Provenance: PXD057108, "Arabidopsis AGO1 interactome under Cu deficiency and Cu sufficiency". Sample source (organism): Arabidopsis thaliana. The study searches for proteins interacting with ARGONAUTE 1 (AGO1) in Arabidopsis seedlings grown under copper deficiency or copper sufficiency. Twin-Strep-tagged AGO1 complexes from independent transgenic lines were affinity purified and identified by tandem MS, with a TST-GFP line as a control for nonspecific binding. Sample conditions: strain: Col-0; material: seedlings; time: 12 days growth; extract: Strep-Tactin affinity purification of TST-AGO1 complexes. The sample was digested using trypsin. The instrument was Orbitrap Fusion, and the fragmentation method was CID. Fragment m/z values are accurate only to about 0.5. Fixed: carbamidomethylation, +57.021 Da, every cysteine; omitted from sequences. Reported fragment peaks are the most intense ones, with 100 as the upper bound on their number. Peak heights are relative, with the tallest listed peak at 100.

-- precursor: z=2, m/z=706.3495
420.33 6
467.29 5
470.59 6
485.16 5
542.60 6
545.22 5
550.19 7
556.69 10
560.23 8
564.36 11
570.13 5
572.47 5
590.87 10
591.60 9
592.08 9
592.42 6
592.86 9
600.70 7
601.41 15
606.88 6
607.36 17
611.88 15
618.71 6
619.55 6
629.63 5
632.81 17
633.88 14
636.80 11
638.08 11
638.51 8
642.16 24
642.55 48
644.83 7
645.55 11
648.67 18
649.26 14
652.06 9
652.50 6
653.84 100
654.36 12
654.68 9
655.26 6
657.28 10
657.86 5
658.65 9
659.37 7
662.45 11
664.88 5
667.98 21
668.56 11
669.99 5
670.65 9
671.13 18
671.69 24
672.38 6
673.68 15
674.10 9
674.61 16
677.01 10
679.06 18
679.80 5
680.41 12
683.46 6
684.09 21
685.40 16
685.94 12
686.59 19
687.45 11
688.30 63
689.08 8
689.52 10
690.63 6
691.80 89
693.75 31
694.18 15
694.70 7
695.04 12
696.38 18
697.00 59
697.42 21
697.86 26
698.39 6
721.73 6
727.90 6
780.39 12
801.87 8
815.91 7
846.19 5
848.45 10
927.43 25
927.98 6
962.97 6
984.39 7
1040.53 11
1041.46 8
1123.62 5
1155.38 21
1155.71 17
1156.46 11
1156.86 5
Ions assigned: 697.00 (prec-H2O 2+) | 642.55 (y10 2+) | 927.43 (y7) | 1155.38 (y9) | 780.39 (y6) | 1040.53 (y8) | 564.36 (y4) | 848.45 (b7) | 1041.46 (y8 isotope) | 467.29 (b4-H2O)
Candidates:
  KKDIFTDEMER: fairly high
Modifications: none
Formula: C60H98N16O21S
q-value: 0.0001
Neutral mass: 1410.684 Da